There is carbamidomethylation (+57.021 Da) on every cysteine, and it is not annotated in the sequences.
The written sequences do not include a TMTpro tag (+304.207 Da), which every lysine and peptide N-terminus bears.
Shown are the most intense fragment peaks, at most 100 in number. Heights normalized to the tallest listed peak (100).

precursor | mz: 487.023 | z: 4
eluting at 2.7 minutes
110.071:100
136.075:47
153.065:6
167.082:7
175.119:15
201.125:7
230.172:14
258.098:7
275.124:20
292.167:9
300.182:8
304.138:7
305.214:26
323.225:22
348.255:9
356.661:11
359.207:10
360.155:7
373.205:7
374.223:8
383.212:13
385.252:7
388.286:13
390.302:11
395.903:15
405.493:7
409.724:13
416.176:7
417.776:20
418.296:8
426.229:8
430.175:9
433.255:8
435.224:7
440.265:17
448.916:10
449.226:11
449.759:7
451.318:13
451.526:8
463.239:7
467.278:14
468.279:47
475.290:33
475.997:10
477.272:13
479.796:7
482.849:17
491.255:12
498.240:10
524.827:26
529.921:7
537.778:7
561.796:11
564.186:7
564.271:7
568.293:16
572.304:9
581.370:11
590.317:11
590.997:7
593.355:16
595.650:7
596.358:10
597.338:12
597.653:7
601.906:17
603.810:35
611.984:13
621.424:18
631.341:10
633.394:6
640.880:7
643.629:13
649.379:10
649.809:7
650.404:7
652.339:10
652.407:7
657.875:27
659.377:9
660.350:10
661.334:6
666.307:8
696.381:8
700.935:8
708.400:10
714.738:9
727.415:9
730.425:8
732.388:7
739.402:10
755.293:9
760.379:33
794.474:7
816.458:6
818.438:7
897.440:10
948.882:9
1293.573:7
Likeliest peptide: YYEHVDINKR 0.99
Monoisotopic mass: 1944.0714 Da; Matched intensity: 40%; Cleavages seen: 7 of 9; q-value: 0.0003; From protein: AP-4 complex subunit sigma-1 (AP4S1, Q9Y587); Protein positions: 19-28; Taxon: Homo sapiens
Peak assignments: 175.119: y1 | 417.776: y4++ | 475.290: y5++ | 524.827: y6++ | 593.355: y7++ | 395.903: y7+++ | 657.875: y8++ | 739.402: y9++ | 468.279: b1 | 631.341: b2 | 760.379: b3 | 897.440: b4 | 449.226: b4++ | 590.997: b9+++ | 603.810: b7-H2O++ | 661.334: b8-NH3++ | 732.388: a3 | 430.175: YEH internal | 110.071: immonium H | 136.075: immonium Y | 305.214: tag ion

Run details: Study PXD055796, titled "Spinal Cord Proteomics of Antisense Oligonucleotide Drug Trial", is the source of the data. Sample organism: Homo sapiens. The sample: run type: fraction series; material: spinal cord tissue; extract: high-pH reversed-phase peptide fraction; fraction: 87. Digested with trypsin. Acquisition details: instrument Orbitrap Astral, fragmentation HCD.